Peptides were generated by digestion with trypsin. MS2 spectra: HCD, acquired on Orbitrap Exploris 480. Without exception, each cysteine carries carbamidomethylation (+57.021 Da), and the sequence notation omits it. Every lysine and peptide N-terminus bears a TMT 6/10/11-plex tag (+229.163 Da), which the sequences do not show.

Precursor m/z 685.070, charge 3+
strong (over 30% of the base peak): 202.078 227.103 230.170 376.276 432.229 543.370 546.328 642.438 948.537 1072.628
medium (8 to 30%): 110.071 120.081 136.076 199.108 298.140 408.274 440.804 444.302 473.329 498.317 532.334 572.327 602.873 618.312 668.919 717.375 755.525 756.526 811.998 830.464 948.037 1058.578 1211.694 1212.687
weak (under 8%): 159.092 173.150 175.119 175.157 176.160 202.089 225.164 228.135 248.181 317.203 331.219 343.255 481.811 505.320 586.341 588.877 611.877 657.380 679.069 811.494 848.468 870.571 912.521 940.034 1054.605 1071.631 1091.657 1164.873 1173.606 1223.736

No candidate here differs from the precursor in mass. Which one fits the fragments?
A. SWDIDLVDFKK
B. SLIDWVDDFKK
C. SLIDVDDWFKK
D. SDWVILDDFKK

D = SDWVILDDFKK. Totals of matched b and y ions: 7 for A, 7 for B, 5 for C and 13 for D.

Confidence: 0.99
Labelled peaks: 230.170: whole tag | 376.276: y1 | 432.229: b2 | 440.804: y3²⁺ | 498.317: y4²⁺ | 120.081: imm F | 717.375: b4 | 830.464: b5 | 618.312: b3 | 1058.578: b7 | 811.998: y9²⁺ M+1 | 668.919: y7²⁺ | 1173.606: b8 | 811.494: y9²⁺ | 679.069: p-H2O³⁺ | 159.092: imm W | 317.203: b1 | 1223.736: y6